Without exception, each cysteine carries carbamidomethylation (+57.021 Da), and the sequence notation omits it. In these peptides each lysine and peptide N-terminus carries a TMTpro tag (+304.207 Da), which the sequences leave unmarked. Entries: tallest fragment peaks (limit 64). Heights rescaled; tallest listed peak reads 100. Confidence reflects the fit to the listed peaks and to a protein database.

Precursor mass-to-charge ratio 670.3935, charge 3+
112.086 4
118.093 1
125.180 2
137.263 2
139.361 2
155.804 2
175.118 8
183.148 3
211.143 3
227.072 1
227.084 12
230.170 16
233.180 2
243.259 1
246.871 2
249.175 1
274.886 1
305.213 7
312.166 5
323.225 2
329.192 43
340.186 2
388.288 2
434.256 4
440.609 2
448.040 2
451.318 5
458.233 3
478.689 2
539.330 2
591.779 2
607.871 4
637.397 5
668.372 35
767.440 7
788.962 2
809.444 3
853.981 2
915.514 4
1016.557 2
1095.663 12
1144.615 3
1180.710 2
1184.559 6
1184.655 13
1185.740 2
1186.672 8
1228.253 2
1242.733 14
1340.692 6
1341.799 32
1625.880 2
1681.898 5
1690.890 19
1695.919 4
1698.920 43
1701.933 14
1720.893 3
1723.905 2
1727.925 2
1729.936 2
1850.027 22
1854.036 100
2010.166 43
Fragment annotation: 175.118 -> y1 +R; 329.192 -> y3 +PG; 458.233 -> y4 +E; 668.372 -> y6 +PI; 767.440 -> y7 +V; 434.256 -> b1 +E; 1095.663 -> b4 +KQT; 1242.733 -> b5 +F; 1341.799 -> b6 +V; 312.166 -> y3-NH3; 539.330 -> b4-H2O^2; 340.186 -> PIE internal; 112.086 -> imm R-NH3; 305.213 -> whole tag
Proposed sequence: EKQTFVPIEPGR [very high, 99%]
Formula: C79[13C]14H151N19[15N]4O25 | Monoisotopic mass: 2008.1603 Da | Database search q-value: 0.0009 | Observed mass: 2008.159 Da | Stretches of unproven order: K2-T4, P7-I8, P10-G11

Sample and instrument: Digested with trypsin. Analysis was carried out on Orbitrap Exploris 480. The software merged each recognised isotope cluster into one peak at charge 1.